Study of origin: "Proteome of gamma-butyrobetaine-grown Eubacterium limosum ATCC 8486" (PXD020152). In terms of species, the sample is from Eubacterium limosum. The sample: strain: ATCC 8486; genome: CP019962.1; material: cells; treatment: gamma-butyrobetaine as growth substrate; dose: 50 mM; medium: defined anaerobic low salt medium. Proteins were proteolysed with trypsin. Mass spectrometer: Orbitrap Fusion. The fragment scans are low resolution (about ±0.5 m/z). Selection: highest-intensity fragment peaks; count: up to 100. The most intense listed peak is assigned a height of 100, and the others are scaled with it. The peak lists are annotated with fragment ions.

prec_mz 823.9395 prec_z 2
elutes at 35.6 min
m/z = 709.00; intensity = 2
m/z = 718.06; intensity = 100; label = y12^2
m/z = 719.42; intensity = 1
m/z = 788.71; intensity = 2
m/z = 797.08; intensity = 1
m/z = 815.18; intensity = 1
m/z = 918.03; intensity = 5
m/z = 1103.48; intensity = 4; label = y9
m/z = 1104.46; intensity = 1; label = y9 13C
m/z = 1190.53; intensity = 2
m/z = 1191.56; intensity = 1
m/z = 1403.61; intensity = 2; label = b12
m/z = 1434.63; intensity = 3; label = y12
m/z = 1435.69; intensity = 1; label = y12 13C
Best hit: LVPFSPLEDYELPK
Confidence in the match: 90%
Calculated mass: 1645.8603 Da | Mass error: +2.5 ppm | Share of listed intensity explained: 88% | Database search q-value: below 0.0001 | Protein: Cobyrinate a,c-diamide synthase (cbiA, A0ABT5UPR4) | Taxon: Eubacterium limosum | Precursor neutral mass: 1645.864 Da